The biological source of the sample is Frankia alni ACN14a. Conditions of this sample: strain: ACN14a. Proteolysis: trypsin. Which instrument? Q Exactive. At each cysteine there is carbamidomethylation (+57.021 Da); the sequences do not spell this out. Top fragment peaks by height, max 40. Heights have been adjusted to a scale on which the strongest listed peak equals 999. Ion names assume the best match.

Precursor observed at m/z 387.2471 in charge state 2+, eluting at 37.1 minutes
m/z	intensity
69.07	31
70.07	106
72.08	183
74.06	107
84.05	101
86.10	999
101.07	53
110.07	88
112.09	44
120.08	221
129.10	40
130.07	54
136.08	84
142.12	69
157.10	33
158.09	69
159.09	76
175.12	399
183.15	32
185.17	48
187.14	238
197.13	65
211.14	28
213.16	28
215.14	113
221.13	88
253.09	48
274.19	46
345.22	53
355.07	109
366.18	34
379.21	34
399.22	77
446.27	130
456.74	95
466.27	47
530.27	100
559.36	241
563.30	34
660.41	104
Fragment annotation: 175.12 y1, 446.27 y4, 559.36 y5, 660.41 y6, 215.14 b2, 158.09 y1-NH3, 197.13 b2-H2O, 187.14 a2, 74.06 Imm-T, 86.10 Imm-L/I, 112.09 Imm-R-NH3
Peptide call: ITLTGLR
Certainty: 99%
Modified residues: none
Theoretical neutral mass: 772.4807 Da
Cleavages seen: 4 of 6
Source protein: 7,8-dihydroneopterin aldolase (folB, Q0RB56)
Organism: Frankia alni